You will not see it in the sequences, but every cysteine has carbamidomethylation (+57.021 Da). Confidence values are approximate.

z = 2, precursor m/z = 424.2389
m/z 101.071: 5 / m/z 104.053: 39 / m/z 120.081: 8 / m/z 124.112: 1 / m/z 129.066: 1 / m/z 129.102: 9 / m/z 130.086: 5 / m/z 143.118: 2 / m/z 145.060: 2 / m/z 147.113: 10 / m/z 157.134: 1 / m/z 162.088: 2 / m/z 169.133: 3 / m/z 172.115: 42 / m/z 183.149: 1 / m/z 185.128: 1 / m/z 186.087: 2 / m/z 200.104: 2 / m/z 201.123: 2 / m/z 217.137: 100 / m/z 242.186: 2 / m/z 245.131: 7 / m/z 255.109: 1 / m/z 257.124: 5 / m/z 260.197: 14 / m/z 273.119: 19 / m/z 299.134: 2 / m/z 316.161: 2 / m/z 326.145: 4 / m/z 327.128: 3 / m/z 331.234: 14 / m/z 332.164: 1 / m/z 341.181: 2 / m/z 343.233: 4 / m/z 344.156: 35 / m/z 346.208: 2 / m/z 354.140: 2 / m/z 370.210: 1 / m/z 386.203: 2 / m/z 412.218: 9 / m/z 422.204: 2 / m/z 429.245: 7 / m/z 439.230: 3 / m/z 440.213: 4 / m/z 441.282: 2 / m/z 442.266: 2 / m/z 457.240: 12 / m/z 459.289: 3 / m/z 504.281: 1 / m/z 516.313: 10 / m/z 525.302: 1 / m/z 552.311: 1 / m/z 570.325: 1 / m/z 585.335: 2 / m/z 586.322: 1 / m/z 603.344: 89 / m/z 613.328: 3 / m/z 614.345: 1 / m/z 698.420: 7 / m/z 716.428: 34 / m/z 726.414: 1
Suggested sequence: MLSGQALK
Match confidence: secure
Alternatives: none found
Mods: none; Elemental formula: C36H66N10O11S; Monoisotopic mass: 846.4633 Da; Mass error: -0.1 ppm; Backbone bonds with an ion: 7 of 7; Observed mass: 846.463 Da; Order not fixed by the main ion series: none
Assigned peaks: a2 = 217.14 | y6 = 603.34 | M immonium = 104.05 | int. SGQA = 344.16 | y7 = 716.43 | int. SGQ = 273.12 | y3 = 331.23 | y2 = 260.20 | y1 = 147.11 | y5 = 516.31 | y1-H2O = 129.10 | b2 = 245.13 | y7-H2O = 698.42 | y1-NH3 = 130.09 | Q immonium = 101.07 | int. GQA = 257.12 | y4 = 459.29 | y4-NH3 = 442.27 | int. LS = 201.12 | y6-H2O = 585.34 | int. GQ = 186.09 | int. LSGQ = 386.20 | y4-H2O = 441.28 | int. QA = 200.10 | int. SG = 145.06 | y2-H2O = 242.19 | b3 = 332.16 | y6-NH3 = 586.32 | int. AL = 185.13 | int. SGQ-H2O = 255.11 | int. GQAL = 370.21 | int. AL-CO = 157.13

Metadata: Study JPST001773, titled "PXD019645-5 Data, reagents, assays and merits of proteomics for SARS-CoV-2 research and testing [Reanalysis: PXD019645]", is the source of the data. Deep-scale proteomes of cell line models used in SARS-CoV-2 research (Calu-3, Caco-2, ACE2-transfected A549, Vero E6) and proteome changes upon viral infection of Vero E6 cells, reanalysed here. Digested with trypsin. Tandem mass spectra were obtained on Orbitrap Fusion Lumos.